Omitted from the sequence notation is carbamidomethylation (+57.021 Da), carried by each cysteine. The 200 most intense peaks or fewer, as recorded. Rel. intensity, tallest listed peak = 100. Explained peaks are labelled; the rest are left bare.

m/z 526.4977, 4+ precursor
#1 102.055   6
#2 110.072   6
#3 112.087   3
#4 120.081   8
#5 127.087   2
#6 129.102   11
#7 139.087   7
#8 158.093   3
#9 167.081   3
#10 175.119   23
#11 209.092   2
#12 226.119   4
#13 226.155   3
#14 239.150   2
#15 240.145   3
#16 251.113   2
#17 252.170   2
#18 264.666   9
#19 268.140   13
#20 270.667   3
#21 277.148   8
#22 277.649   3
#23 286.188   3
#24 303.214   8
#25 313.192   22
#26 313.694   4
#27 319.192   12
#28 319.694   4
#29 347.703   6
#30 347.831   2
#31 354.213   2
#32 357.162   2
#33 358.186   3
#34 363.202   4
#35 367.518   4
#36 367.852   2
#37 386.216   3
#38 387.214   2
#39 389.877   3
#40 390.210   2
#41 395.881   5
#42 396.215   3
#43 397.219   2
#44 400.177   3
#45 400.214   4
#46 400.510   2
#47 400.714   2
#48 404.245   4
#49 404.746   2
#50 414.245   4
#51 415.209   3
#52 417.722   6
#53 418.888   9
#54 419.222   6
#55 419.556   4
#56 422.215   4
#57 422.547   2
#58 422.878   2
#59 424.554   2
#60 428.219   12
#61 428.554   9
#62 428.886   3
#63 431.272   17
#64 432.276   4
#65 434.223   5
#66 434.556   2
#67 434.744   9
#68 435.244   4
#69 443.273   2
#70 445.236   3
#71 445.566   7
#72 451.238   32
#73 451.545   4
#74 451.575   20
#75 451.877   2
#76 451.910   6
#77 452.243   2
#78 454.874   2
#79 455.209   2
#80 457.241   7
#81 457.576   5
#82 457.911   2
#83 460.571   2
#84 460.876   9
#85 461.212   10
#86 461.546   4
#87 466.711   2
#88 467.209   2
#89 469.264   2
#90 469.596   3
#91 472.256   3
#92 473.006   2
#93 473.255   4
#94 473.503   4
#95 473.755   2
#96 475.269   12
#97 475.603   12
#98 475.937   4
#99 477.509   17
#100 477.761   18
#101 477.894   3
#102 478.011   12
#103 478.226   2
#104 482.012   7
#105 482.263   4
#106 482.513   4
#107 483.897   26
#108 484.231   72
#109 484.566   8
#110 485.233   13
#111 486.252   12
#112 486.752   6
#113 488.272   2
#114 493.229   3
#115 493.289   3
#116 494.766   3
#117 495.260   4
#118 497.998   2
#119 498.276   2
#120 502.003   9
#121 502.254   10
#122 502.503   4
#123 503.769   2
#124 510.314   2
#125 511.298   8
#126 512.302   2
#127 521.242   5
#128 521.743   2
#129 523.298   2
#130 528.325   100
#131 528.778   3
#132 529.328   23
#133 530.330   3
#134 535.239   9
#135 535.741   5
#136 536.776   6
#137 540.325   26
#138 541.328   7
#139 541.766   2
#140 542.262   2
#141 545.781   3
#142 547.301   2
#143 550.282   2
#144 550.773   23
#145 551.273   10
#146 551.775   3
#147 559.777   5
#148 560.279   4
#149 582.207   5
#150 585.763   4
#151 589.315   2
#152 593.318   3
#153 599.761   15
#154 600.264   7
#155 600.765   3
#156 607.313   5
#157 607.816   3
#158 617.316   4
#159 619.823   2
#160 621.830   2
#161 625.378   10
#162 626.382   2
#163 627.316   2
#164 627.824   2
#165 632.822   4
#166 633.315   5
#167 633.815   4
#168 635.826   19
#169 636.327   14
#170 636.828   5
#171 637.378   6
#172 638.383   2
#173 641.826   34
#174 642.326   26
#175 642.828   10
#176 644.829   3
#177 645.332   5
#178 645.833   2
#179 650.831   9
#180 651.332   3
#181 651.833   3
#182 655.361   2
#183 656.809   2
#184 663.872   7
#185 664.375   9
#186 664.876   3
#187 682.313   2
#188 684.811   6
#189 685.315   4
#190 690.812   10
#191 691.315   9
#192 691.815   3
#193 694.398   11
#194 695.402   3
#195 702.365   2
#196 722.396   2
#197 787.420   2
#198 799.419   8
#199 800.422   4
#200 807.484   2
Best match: not identified
Observed mass: 2101.962 Da

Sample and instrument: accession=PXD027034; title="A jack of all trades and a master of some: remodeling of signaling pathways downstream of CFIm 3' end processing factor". This one is from Homo sapiens. Conditions of this sample: material: cultured cells (cell line). The data come from Q Exactive HF.